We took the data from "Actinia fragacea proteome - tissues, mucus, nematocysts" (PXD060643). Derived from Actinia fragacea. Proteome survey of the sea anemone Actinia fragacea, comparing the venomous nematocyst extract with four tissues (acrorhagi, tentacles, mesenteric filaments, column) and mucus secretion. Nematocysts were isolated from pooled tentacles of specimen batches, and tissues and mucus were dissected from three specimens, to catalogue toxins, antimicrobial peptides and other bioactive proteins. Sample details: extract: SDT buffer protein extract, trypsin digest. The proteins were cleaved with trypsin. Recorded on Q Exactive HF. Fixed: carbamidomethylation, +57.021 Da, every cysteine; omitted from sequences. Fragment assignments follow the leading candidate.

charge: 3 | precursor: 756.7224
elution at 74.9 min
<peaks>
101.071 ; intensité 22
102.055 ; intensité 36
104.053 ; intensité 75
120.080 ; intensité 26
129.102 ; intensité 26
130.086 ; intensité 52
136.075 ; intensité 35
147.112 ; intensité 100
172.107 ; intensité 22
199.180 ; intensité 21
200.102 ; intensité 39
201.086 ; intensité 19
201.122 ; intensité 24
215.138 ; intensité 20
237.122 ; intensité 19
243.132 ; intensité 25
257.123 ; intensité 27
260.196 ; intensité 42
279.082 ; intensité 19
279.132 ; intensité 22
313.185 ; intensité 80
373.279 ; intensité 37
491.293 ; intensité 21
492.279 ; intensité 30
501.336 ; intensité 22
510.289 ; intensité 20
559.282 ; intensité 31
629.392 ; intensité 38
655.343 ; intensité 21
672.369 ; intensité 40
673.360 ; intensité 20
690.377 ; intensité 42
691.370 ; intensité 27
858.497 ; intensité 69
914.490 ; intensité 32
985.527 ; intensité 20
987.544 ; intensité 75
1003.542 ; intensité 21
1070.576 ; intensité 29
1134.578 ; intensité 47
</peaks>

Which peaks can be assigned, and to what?
147.112 y1 +K; 260.196 y2 +I; 373.279 y3 +L; 501.336 y4 +Q; 629.392 y5 +Q; 858.497 y7 +TQ; 987.544 y8 +E; 200.102 b2 +QA; 313.185 b3 +I; 690.377 b6 +ITY; 1003.542 b9 +LEA; 1134.578 b10 +M; 129.102 y1-H2O; 130.086 y1-NH3; 1070.576 y9-CH4SO; 559.282 y9-NH3^2; 510.289 b5-NH3; 672.369 b6-H2O; 673.360 b6-NH3; 914.490 b8-H2O; 985.527 b9-H2O; 101.071 a1; 172.107 a2; 201.086 EA internal; 215.138 IT internal; 243.132 LE internal; 257.123 QQ internal; 279.082 MM[+15.9949] internal; 102.055 Imm-E; 104.053 Imm-M; 136.075 Imm-Y

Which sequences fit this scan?
1. QAIITYLEAMM[+15.9949]ETQQQLIK - 98%